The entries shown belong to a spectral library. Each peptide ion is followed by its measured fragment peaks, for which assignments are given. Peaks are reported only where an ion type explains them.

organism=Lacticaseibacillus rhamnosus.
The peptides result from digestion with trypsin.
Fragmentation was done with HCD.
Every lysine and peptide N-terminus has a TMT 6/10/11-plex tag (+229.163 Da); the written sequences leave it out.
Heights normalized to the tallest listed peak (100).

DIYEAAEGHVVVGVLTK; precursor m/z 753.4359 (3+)
110.071	100	imm H
230.170	47	whole tag
376.276	24	y1
477.323	41	y2
590.407	25	y3
608.295	84	b9²⁺
657.833	27	b10²⁺
658.332	32	b10²⁺ iso1
746.499	79	y5
821.429	21	b5
845.567	51	y6
944.638	43	y7
1021.509	23	b7
1078.525	59	b8
Certainty: 0.99

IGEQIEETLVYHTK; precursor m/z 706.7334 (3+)
110.071	36	imm H
136.076	19	imm Y
230.170	18	whole tag
239.114	6	internal HT
241.082	5	internal EE-H2O
243.134	4	internal IE
259.092	9	internal EE
273.134	7	internal YH-CO
298.690	22	y3-H2O²⁺
301.130	13	internal YH
307.695	35	y3²⁺
343.255	11	b1
376.276	40	y1
380.221	20	y4-H2O²⁺
389.227	19	y4²⁺
400.275	5	b2
438.759	6	y5²⁺
459.312	6	y2-H2O
477.323	100	y2
495.301	5	y6²⁺
529.319	12	b3
545.826	5	y7²⁺
596.371	14	y3-H2O
614.383	74	y3
657.377	49	b4
700.729	11	precursor-H2O³⁺
742.462	5	a5
759.432	7	y4-H2O
770.461	48	b5
777.446	70	y4
876.515	24	y5
899.504	33	b6
989.600	8	y6
1028.546	29	b7
1111.583	21	b8-H2O
1129.594	39	b8
1224.660	5	b9-H2O
1225.667	8	b9-H2O iso1
1242.681	23	b9
1341.743	18	b10
1504.797	7	b11
Certainty: 0.99